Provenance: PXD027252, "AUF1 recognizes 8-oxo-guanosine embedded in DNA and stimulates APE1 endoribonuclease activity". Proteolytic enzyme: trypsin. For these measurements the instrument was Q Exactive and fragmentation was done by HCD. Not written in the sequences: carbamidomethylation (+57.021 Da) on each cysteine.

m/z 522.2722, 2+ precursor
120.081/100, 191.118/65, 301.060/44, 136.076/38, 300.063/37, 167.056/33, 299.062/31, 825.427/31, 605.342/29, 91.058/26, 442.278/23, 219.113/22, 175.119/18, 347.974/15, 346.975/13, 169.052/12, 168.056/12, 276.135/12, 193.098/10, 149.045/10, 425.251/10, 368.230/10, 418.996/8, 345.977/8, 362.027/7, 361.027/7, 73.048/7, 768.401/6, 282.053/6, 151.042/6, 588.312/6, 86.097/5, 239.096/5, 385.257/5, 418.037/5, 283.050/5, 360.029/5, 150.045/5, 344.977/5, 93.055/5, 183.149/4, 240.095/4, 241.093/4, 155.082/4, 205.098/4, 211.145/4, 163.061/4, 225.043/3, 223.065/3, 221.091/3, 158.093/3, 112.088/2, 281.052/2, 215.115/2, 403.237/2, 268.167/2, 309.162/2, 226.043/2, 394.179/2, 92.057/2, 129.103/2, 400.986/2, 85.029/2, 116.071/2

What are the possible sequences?
AFGYYGPLR, 99%

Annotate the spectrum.
imm(L/I) = 86.10, imm(R-NH3) = 112.09, imm(F) = 120.08, imm(Y) = 136.08, internal GP = 155.08, y1-NH3 = 158.09, y1 = 175.12, internal PL-CO = 183.15, a2 = 191.12, internal GY-CO = 193.10, internal FG = 205.10, internal PL = 211.15, b2 = 219.11, internal GY = 221.09, internal GPL = 268.17, b3 = 276.14, y3-NH3 = 368.23, y3 = 385.26, y4-NH3 = 425.25, y4 = 442.28, y5-NH3 = 588.31, y5 = 605.34, y6 = 768.40, y7 = 825.43

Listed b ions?
b2 and b3.